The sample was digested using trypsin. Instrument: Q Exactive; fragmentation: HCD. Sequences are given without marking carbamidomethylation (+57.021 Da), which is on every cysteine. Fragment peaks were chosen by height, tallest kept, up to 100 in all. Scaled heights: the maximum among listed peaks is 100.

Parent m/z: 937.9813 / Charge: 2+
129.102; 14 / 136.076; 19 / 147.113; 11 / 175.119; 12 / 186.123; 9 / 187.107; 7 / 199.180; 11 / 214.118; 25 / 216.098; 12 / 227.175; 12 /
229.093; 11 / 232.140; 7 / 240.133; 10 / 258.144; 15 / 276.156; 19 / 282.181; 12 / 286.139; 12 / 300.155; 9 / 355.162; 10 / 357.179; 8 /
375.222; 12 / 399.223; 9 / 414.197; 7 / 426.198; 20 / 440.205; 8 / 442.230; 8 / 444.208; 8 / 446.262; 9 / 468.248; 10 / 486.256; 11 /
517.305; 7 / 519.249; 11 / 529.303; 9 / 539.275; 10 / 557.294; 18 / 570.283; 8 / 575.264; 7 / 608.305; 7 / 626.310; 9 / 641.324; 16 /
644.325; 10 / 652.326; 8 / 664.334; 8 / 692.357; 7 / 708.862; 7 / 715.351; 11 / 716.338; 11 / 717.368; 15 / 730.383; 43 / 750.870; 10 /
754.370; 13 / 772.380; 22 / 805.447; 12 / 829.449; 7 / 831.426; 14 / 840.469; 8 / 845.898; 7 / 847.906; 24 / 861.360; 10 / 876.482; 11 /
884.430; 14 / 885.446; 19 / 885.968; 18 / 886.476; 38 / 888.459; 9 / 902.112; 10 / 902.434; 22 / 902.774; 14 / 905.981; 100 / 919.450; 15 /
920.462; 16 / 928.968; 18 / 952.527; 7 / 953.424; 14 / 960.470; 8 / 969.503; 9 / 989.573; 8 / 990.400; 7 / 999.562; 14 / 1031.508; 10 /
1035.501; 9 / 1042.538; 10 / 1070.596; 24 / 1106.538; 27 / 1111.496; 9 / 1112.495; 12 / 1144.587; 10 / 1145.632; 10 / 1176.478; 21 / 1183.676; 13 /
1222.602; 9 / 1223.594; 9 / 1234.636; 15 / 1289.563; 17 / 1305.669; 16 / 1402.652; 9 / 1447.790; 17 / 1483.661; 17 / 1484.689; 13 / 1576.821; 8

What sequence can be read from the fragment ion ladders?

The uncharged mass of the precursor at m/z 937.9813 (2+) is 1873.948 Da.

y series, C-terminal residue first, counted from water plus a proton (19.018):
y1 147.113: +128.095 = K
y2 276.156: +129.043 = E
y3 375.222: +99.066 = V
y4 446.262: +71.040 = A
y5 517.305: +71.043 = A
y6 664.334: +147.029 = M(+15.99)
y(n) 1035.501: +371.167 = a gap, not read here
y(n) 1106.538: +71.037 = A
y(n) 1234.636: +128.098 = K
y(n) 1305.669: +71.033 = A
MH+ exceeds the last y ion by 569.29, corresponding to a gap, not read here

Reading the b ions from the N-terminus, with a proton (1.007) as the start:
b2 214.118: +213.111 = a gap that fits G + R, or N + V (order open)
b4 442.230: +228.112 = a gap that fits D + L/I, or E + V, or M + P (order open)
b5 570.283: +128.053 = Q
b6 641.324: +71.041 = A
b(n) 969.503: +328.179 = a gap, not read here

Given the precursor mass, the b ion at 969.503 and the y ion at 1035.501 break bonds that are 129.04 apart: E
Given the precursor mass, the b ion at 969.503 and the y ion at 664.334 break bonds that are 242.13 apart: a gap that fits E + L/I, or K + N (order open)

So far the sequence reads [213.111][228.112]QAKAE[242.13]M[Oxidation]AAVEK, with masses in place of the unread parts.

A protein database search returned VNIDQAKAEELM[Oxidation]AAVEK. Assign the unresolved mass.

VN weighs 213.111, for the gap of 213.111.
ID weighs 228.111, for the gap of 228.112.
EL weighs 242.127, for the gap of 242.13.
Total: 1873.946 Da calculated, 1873.948 Da from the precursor.

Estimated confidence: 0.99
Peak labels:
129.102 → y1-H2O
147.113 → y1
186.123 → a2
214.118 → b2
258.144 → y2-H2O
276.156 → y2
300.155 → internal AVE
357.179 → internal IDQ
375.222 → y3
442.230 → b4
446.262 → y4
517.305 → y5
570.283 → b5
641.324 → b6
664.334 → y6
708.862 → y13-NH3 2+
715.351 → b13 2+
717.368 → y13 2+
750.870 → b14 2+
831.426 → y15 2+
905.981 → precursor-CH4SO 2+
928.968 → precursor-H2O 2+
969.503 → b9
1035.501 → y9
1042.538 → y10-CH4SO
1106.538 → y10
1234.636 → y11
1305.669 → y12